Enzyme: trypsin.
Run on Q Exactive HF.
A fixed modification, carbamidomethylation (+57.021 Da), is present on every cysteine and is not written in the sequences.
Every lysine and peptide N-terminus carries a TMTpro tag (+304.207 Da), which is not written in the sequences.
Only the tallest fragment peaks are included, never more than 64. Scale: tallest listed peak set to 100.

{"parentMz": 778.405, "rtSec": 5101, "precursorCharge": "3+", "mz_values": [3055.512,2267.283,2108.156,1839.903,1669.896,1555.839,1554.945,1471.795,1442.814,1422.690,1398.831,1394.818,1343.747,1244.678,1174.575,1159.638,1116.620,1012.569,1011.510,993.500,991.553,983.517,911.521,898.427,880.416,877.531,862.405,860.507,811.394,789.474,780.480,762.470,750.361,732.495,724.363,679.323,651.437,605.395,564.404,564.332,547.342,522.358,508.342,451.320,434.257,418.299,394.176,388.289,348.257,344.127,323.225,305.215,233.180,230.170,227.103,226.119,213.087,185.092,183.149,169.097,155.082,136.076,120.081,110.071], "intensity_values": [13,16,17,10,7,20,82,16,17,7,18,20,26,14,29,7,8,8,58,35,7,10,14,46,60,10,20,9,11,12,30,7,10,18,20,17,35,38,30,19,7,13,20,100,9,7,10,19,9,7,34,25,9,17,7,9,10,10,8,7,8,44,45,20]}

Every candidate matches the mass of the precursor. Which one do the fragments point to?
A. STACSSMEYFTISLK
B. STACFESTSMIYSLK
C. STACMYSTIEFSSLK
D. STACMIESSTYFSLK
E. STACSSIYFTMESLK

E, namely STACSSIYFTMESLK.

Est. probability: 0.99
Assignments:
imm. F: 120.081
imm. Y: 136.076
tag ion: 305.215
y1: 451.320
b3: 564.332
y2: 564.404
y3: 651.437
b4: 724.363
y4-18: 762.470
y4: 780.480
b5: 811.394
b6-18: 880.416
b6: 898.427
y5: 911.521
a7: 983.517
b7-18: 993.500
b7: 1011.510
y6: 1012.569
y7: 1159.638
b8: 1174.575
b10: 1422.690